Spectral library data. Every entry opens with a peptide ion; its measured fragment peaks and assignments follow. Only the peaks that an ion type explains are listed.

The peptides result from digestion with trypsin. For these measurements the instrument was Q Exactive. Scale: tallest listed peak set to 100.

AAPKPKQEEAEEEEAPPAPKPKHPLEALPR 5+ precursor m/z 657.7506
141.1021	11 (int AP-CO)
143.0815	14 (b2)
169.0970	13 (int AP)
173.0920	7 (int EA-CO)
175.1194	8 (y1)
183.1491	15 (int PL-CO)
195.1128	8 (int PP)
201.0871	15 (int EA)
211.1441	8 (int PL)
226.1548	100 (int PK)
231.0971	6 (int EE-CO)
241.0814	19 (int EE-H2O)
255.1445	8 (y2-NH3)
259.0924	19 (int EE)
266.1499	17 (int APP)
272.1714	7 (y2)
297.1920	6 (b6 2+)
312.1190	7 (int EEA-H2O)
330.1292	9 (int EEA)
370.1255	10 (int EEE-H2O)
388.1351	7 (int EEE)
398.2395	34 (y7 2+)
427.2554	8 (int LEAL)
456.2938	20 (y4)
457.7639	8 (y8-H2O 2+)
466.7703	10 (y8 2+)
491.2993	7 (int PPAPK)
517.6433	7 (y14 3+)
549.9946	44 (y15 3+)
579.3438	30 (y10 2+)
585.3358	33 (y5)
588.3577	5 (int PKPKH)
590.3060	5 (b11 2+)
612.3007	5 (int PKQEE)
643.3927	6 (y11 2+)
654.8246	6 (b12 2+)
683.3333	7 (int PKQEEA)
691.9172	32 (y12 2+)
698.4214	17 (y6)
719.3494	10 (b13 2+)
727.4411	11 (y13 2+)
775.9628	52 (y14 2+)
783.8688	13 (b14 2+)
795.4736	58 (y7)
819.3885	9 (b15 2+)
824.4877	59 (y15 2+)
932.5312	14 (y8)
1157.6794	26 (y10)
Estimated probability: 99%

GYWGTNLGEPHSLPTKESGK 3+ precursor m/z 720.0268
129.1023	45 (y1-H2O)
130.0873	3 (y1-NH3)
136.0757	32 (Imm-Y)
147.1128	5 (y1)
159.0916	100 (Imm-W)
183.1129	3 (int SL-H2O)
183.1494	5 (int LP-CO)
186.1232	3 (y2-H2O)
187.0706	3 (int GE)
193.0971	39 (a2)
199.1060	3 (int PT)
200.1395	6 (int NL-CO)
201.1233	5 (int SL)
204.1340	6 (y2)
207.1251	5 (int PH-CO)
211.1438	6 (int LP)
216.0974	5 (int TN)
221.0917	5 (b2)
225.0979	3 (int HS)
228.1343	6 (int NL)
235.1190	18 (int PH)
244.1073	3 (int WG)
255.1092	5 (int GTN-H2O)
273.1199	5 (int GTN)
291.1662	16 (y3)
322.1512	4 (int PHS)
327.2021	5 (int PTK)
386.2032	3 (int GTNL)
402.2010	5 (y4-H2O)
420.2099	8 (y4)
435.2368	3 (int PHSL)
456.2460	3 (int PTKE)
464.1886	3 (b4)
533.2868	3 (y10-H2O 2+)
542.2932	4 (y10 2+)
548.3035	5 (y5)
581.8118	4 (y11-H2O 2+)
590.8196	15 (y11 2+)
600.2955	3 (int PTKESG)
649.3550	3 (y6)
683.8494	5 (y13 2+)
728.3972	7 (y7-H2O)
740.4020	5 (y14 2+)
746.4039	37 (y7)
797.4131	3 (y15 2+)
859.4843	8 (y8)
867.4492	4 (y17-H2O 2+)
867.9369	4 (y17-NH3 2+)
876.4479	7 (y17 2+)
928.5174	4 (y9-H2O)
946.5189	14 (y9)
1083.5811	3 (y10)
1162.6273	3 (y11-H2O)
1180.6322	19 (y11)
1366.7014	3 (y13)
Estimated probability: 99%

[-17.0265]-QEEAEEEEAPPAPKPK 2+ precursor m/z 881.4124
129.1023	31 (y1-H2O)
130.0863	2 (y1-NH3)
141.1024	2 (int AP-CO)
147.1127	3 (y1)
169.0969	3 (int AP)
173.0915	3 (int EA-CO)
183.0758	5 (int EA-H2O)
195.1118	4 (int PP)
201.0869	42 (int EA)
213.0871	7 (a2)
226.1550	35 (y2-H2O)
231.0968	2 (int EE-CO)
241.0818	48 (b2)
244.1656	36 (y2)
259.0923	26 (int EE)
266.1500	12 (int APP)
297.1921	2 (int APK)
312.1184	12 (int EEA-H2O)
330.1293	17 (int EEA)
337.1867	2 (int APPA)
342.1292	8 (a3)
352.1136	12 (b3-H2O)
370.1243	61 (b3)
372.2617	2 (y3)
388.1341	11 (int EEE)
394.2463	3 (int PAPK)
413.1661	3 (a4)
423.1516	10 (b4-H2O)
441.1616	43 (b4)
459.1708	5 (int EEAE)
469.3134	30 (y4)
491.2976	29 (int PPAPK)
517.1778	2 (int EEEE)
540.3481	5 (y5)
542.2085	1 (a5)
552.1921	5 (b5-H2O)
570.2042	19 (b5)
637.4032	14 (y6)
681.2357	2 (b6-H2O)
699.2416	8 (b6)
734.4556	100 (y7)
805.4932	20 (y8)
828.2911	3 (b7)
916.5283	3 (y9-H2O)
934.5373	10 (y9)
1045.5688	3 (y10-H2O)
1046.5557	2 (y10-NH3)
1063.5763	12 (y10)
1174.6136	4 (y11-H2O)
1192.6156	10 (y11)
1303.6475	3 (y12-H2O)
1321.6696	3 (y12)
Estimated probability: 99%

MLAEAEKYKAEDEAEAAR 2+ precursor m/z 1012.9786
136.0756	6 (Imm-Y)
157.1331	5 (int LA-CO)
158.0924	6 (y1-NH3)
173.0919	3 (int AE-CO)
175.1190	39 (y1)
183.0770	3 (int AE-H2O)
185.1284	10 (int LA)
201.0868	47 (int AE)
217.1368	58 (a2)
240.1342	29 (int EK-H2O)
245.1317	52 (b2)
246.1575	11 (y2)
258.1455	6 (int EK)
272.1238	34 (int AEA)
292.1668	11 (int KY)
300.1665	3 (y3-NH3)
312.1187	5 (int EAE-H2O)
314.1719	13 (int LAE)
316.1689	41 (b3)
317.1943	33 (y3)
329.1824	5 (int AEK)
330.1281	8 (int EAE)
385.2082	12 (int LAEA)
401.1669	15 (int AEAE)
417.2144	9 (a4)
421.2055	6 (int EKY)
427.1999	6 (b4-H2O)
445.2108	22 (b4)
488.2552	7 (a5)
492.2441	7 (int AEKY)
516.2524	14 (b5)
517.2717	31 (y5)
545.2620	6 (y10 2+)
628.3079	7 (y6-H2O)
645.2952	13 (b6)
646.3143	77 (y6)
690.8411	13 (y12 2+)
755.3584	6 (y13 2+)
761.3425	31 (y7)
773.3841	7 (b7)
790.8824	11 (y14 2+)
846.3996	5 (y15-H2O 2+)
855.4033	5 (y15 2+)
855.9045	8 (y15 2+ M+1)
890.3837	34 (y8)
890.9265	16 (y16 2+)
918.4362	16 (b8-H2O)
936.4492	23 (b8)
947.4696	7 (y17 2+)
961.4213	100 (y9)
1089.5164	90 (y10)
1117.5635	5 (b10-H2O)
1135.5715	7 (b10)
1235.5494	3 (y11-NH3)
1252.5802	99 (y11)
1379.6539	4 (b12)
1380.6741	43 (y12)
1491.7100	6 (y13-H2O)
1509.7191	22 (y13)
1580.7551	19 (y14)
1709.7855	6 (y15)
1780.8339	6 (y16)
Estimated probability: 99%